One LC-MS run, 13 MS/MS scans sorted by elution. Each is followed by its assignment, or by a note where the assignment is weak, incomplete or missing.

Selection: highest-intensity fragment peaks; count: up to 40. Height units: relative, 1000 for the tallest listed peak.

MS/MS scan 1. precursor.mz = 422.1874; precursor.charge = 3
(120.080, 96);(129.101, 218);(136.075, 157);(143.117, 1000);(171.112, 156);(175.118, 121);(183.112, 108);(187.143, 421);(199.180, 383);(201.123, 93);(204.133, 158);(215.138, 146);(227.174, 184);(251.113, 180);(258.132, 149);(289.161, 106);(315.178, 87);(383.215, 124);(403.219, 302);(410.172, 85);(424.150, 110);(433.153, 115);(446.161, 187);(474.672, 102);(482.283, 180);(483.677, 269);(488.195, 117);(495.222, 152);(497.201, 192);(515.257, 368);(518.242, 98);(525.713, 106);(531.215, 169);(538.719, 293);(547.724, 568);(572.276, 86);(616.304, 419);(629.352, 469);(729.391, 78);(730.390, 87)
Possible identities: no peptide assigned

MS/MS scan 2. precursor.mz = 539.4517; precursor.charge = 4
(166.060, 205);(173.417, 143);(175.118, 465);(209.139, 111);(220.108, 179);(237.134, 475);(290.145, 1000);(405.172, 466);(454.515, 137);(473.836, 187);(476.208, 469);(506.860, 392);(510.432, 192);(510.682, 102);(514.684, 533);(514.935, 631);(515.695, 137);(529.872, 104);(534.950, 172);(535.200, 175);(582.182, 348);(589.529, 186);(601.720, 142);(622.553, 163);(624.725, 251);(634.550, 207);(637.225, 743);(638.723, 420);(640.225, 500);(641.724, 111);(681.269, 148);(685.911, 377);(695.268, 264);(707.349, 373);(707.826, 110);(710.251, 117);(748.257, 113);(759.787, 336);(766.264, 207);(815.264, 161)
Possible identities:
#1 VHKEC(+58.01)C(+58.01)HGDLLEC(+58.01)ADDR and a calcium ion in place of two protons (+37.947 Da), position not fixed by the fragments (90%)
Fragment assignments:
175.118	y1
290.145	y2
405.172	y3
476.208	y4
637.225	y5
766.264	y6
601.720	y10++
640.225	y15+++
685.911	y16+++
514.684	y16++++
237.134	b2
582.182	b9++
638.723	b10++
695.268	b11++
759.787	b12++
506.860	b12+++
622.553	b15+++
748.257	y6-H2O
209.139	a2
534.950	prec-H2O++++
535.200	prec-NH3++++
514.935	y16++++ isotope

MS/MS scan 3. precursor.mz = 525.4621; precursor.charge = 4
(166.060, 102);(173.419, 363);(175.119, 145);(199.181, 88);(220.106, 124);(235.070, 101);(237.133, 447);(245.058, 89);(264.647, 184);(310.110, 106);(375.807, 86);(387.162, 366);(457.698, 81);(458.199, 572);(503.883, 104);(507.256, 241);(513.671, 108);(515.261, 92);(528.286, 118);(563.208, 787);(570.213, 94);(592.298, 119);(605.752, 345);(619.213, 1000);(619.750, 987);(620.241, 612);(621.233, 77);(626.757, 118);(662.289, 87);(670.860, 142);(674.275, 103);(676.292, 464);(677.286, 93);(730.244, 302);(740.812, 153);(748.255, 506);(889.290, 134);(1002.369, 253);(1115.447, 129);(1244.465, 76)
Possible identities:
#1 VHKEC(+58.01)C(+58.01)HGDLLEC(+58.01)AD(-18.01)DR (45%)
#2 VHKEC(+58.01)C(+58.01)HGDLLEC(+58.01)ADD(-18.01)R (45%)
Fragment assignments, assuming the first:
175.119	y1
387.162	y3
458.199	y4
619.213	y5
310.110	y5++
748.255	y6
237.133	b2
563.208	b9++
375.807	b9+++
619.750	b10++
676.292	b11++
740.812	b12++
730.244	y6-H2O

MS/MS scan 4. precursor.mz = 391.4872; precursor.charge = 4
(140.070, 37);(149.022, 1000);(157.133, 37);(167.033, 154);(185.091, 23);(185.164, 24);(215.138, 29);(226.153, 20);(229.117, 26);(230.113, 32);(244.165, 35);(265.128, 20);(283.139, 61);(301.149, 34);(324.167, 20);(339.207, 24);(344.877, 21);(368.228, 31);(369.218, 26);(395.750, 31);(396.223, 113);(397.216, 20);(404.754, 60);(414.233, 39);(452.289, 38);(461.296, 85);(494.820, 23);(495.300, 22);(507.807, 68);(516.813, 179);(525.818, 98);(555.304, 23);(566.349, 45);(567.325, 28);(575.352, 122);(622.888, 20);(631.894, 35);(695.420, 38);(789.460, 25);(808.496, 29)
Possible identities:
#1 QTALVELLKHK(+58.01)PK (70%)
Fragment assignments:
244.165	y2
567.325	y4
695.420	y5
808.496	y6
404.754	y6++
461.296	y7++
525.818	y8++
575.352	y9++
631.894	y10++
230.113	b2
301.149	b3
414.233	b4
226.153	y2-H2O
516.813	y8-H2O++
566.349	y9-H2O++
622.888	y10-H2O++
283.139	b3-H2O
396.223	b4-H2O

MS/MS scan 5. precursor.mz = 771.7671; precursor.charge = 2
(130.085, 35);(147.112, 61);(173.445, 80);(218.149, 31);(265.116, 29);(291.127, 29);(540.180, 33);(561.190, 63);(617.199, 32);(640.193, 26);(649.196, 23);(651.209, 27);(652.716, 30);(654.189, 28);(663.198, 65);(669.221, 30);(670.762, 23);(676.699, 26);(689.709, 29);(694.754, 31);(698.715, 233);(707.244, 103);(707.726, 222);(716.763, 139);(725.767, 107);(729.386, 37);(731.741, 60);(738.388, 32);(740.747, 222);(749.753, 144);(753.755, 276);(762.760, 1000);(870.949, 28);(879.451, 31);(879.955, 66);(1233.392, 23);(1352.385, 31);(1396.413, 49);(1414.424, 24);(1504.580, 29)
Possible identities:
#1 EYEATLEEC(+58.01)C(+58.01)AK and a calcium ion in place of two protons (+37.947 Da), position not fixed by the fragments (40%)
Fragment assignments:
147.112	y1
218.149	y2
540.180	y4
669.221	y5
707.244	y11++
1396.413	b11
130.085	y1-NH3
651.209	y5-H2O
1233.392	y10-NH3
617.199	y10-NH3++
265.116	a2
762.760	prec-H2O++

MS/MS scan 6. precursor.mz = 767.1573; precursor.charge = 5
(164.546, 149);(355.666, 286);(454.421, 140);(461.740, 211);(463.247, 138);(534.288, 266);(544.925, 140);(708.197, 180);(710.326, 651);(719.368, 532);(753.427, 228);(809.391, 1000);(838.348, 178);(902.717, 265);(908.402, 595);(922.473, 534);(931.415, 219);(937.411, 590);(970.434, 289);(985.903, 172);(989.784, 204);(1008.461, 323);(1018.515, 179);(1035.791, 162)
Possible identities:
#1 HEVTGWVLVSPLSKEDAGEYEC(+58.01)HASNSQGQASASAK at M+1 (90%)
Fragment assignments:
463.247	y5
534.288	y6
719.368	y8
838.348	y24+++
908.402	y26+++
937.411	y27+++
970.434	y28+++
710.326	b6
355.666	b6++
809.391	b7
922.473	b8
461.740	b8++

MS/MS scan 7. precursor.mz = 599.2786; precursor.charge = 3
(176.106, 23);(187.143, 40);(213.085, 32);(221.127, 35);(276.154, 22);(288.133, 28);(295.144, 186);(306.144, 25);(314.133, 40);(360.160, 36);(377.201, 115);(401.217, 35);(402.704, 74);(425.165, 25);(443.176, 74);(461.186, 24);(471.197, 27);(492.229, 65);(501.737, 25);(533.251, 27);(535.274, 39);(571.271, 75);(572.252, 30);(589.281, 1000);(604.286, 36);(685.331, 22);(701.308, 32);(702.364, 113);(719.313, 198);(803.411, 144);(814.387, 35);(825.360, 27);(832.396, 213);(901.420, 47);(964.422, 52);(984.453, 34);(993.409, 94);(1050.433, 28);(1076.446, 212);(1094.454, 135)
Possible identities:
#1 FTFHADIC(+58.01)TLPDTEK (99%)
Fragment assignments:
276.154	y2
377.201	y3
492.229	y4
589.281	y5
295.144	y5++
702.364	y6
803.411	y7
964.422	y8
533.251	b4
604.286	b5
719.313	b6
360.160	b6++
832.396	b7
993.409	b8
1094.454	b9
825.360	b14++
571.271	y5-H2O
572.252	y5-NH3
685.331	y6-NH3
701.308	b6-H2O
814.387	b7-H2O
1076.446	b9-H2O
221.127	a2
213.085	internal PD
314.133	internal PDT
443.176	internal PDTE
471.197	internal FHAD

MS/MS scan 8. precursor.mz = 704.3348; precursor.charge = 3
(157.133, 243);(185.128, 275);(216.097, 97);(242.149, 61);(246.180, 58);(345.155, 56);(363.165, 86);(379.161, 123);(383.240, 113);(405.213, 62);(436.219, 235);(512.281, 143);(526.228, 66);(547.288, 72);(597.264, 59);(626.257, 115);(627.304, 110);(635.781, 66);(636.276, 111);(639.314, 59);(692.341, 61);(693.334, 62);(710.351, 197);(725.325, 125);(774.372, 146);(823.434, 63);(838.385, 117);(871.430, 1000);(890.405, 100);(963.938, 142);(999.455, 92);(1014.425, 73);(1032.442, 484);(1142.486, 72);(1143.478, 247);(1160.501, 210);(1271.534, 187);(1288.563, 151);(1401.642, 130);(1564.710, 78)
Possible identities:
#1 IAFSQYLQQC(+58.01)PFDEHVK (99%)
Fragment assignments:
246.180	y2
383.240	y3
512.281	y4
627.304	y5
774.372	y6
871.430	y7
436.219	y7++
1032.442	y8
1160.501	y9
1288.563	y10
1401.642	y11
1564.710	y12
890.405	y14++
963.938	y15++
999.455	y16++
185.128	b2
547.288	b5
710.351	b6
823.434	b7
1014.425	y8-H2O
1142.486	y9-H2O
1143.478	y9-NH3
1271.534	y10-NH3
635.781	y10-H2O++
636.276	y10-NH3++
692.341	b6-H2O
157.133	a2
216.097	internal SQ
242.149	internal LQ
345.155	internal FSQ-H2O
363.165	internal FSQ
379.161	internal SQY
405.213	internal QYL
526.228	internal FSQY
626.257	internal PFDEH
725.325	internal PFDEHV

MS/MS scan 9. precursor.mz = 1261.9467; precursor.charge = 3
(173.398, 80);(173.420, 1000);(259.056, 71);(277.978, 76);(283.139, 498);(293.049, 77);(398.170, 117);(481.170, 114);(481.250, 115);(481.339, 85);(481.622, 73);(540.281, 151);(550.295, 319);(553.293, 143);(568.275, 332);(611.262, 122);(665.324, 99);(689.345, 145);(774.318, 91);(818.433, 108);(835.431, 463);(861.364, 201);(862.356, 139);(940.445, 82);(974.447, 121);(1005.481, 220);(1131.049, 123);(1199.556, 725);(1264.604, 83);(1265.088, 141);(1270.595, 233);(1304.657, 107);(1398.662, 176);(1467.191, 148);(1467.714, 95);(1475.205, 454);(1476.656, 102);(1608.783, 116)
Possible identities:
#1 DGIPGQPGLPGPP(+15.99)GPP(+15.99)GPPGPPGLGGNFAPQLSYGYDEK (15%)
#2 DGIPGQPGLP(+15.99)GPPGPP(+15.99)GPPGPPGLGGNFAPQLSYGYDEK (15%)
#3 DGIPGQPGLP(+15.99)GPP(+15.99)GPPGPPGPPGLGGNFAPQLSYGYDEK (5%)
Fragment assignments, assuming the first:
611.262	y5
861.364	y7
974.447	y8
1199.556	y10
1270.595	y11
1005.481	y19++
1131.049	y22++
1264.604	y25++
1475.205	y30++
1608.783	y33++
568.275	b6
665.324	b7
835.431	b9
540.281	a6
283.139	internal PGQ
550.295	internal PGQPGL

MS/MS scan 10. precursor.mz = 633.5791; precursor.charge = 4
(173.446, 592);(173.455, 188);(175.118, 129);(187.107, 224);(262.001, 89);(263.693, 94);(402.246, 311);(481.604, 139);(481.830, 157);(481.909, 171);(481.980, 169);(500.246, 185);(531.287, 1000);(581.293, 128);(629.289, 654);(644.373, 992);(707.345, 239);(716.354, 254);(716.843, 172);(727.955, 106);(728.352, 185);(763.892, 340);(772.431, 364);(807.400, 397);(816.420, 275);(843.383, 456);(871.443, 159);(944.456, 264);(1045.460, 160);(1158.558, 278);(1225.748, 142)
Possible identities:
#1 DRDLEVDTTLK(+58.01)SLSQQIENIR (70%)
Fragment assignments:
175.118	y1
402.246	y3
531.287	y4
644.373	y5
772.431	y6
500.246	b4
629.289	b5
728.352	b6
843.383	b7
1158.558	b10
716.354	b12++
816.420	b14++
944.456	b16++
707.345	b12-H2O++
763.892	b13-H2O++
807.400	b14-H2O++
871.443	b15-H2O++

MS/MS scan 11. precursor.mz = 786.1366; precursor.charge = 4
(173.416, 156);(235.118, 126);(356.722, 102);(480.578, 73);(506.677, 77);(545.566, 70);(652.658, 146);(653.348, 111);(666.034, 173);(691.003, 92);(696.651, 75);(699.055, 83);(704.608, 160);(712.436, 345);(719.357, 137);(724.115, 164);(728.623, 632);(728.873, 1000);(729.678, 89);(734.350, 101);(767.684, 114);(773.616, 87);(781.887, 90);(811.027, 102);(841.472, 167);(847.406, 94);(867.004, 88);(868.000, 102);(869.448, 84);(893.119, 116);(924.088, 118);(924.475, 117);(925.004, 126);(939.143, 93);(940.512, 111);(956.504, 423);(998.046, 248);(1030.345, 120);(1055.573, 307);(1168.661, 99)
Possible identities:
#1 DDPHAC(+58.01)YSTVFDK(+58.01)LKHLVDEPQNLIK (20%)
#2 DDPHAC(+58.01)YSTVFDKLK(+58.01)HLVDEPQNLIK (20%)
Fragment assignments, assuming the first:
712.436	y6
356.722	y6++
841.472	y7
956.504	y8
1055.573	y9
1168.661	y10
867.004	y14++
998.046	y16++
869.448	y21+++
893.119	y22+++
728.623	y24++++
767.684	b19+++
1030.345	b9-H2O
781.887	prec-NH3++++
728.873	y24++++ isotope

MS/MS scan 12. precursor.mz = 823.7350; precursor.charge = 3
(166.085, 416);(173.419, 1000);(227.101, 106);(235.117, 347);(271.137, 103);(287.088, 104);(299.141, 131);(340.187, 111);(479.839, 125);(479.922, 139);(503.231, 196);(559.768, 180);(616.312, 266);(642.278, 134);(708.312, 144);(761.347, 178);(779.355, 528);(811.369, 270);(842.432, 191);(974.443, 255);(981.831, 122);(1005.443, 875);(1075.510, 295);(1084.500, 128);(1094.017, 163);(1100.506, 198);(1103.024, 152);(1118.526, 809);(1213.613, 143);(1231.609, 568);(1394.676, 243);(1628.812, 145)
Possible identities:
#1 HPYFYAPELLYYANKYNGVF (90%)
Fragment assignments:
166.085	y1
1075.510	y9
235.117	b2
708.312	b5
779.355	b6
1005.443	b8
503.231	b8++
1118.526	b9
559.768	b9++
1231.609	b10
616.312	b10++
1394.676	b11
1103.024	b18++
761.347	b6-H2O
1100.506	b9-H2O
1213.613	b10-H2O
1094.017	b18-H2O++
227.101	internal PE
271.137	internal NGV
340.187	internal PEL

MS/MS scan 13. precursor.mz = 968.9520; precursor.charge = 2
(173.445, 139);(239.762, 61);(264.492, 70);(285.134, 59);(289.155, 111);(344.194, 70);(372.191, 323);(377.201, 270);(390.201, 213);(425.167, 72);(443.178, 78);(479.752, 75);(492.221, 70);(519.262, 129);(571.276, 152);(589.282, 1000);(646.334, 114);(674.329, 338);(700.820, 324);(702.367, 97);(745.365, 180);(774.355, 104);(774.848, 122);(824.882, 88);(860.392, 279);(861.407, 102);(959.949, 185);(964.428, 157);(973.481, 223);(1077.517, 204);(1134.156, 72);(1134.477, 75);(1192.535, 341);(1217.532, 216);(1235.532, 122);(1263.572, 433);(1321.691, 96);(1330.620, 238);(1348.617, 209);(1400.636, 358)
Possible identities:
#1 (+27.99)-LFTFHADIC(+58.01)TLPDTEK (80%)
Fragment assignments:
377.201	y3
589.282	y5
702.367	y6
964.428	y8
1077.517	y9
1192.535	y10
1263.572	y11
1400.636	y12
700.820	y12++
774.355	y13++
824.882	y14++
289.155	b2
390.201	b3
674.329	b5
745.365	b6
860.392	b7
973.481	b8
1134.477	b9
1235.532	b10
1348.617	b11
571.276	y5-H2O
372.191	b3-H2O
519.262	b4-H2O
1217.532	b10-H2O
1330.620	b11-H2O
646.334	a5
959.949	prec-H2O++
285.134	internal FH
443.178	internal PDTE

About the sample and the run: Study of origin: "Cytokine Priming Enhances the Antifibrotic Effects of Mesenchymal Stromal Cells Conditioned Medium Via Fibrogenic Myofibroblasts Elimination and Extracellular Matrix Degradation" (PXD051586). The origin of the sample is Homo sapiens. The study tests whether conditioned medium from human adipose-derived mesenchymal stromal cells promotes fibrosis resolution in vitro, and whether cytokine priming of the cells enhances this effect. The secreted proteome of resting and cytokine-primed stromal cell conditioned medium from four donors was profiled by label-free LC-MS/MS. Conditioned medium concentrated on 3 kDa filters, protein quantified by Bradford, trypsin digestion; label-free LC-MS/MS on Ultimate 3000 HPLC with Orbitrap Fusion; Mascot search against human SwissProt. Recorded for this sample: strain: adipose-derived mesenchymal stromal cells; material: conditioned medium; treatment: none (resting); extract: proteins retained on 3 kDa filter. The protein sample was treated with trypsin for digestion. Instrument | Orbitrap Fusion.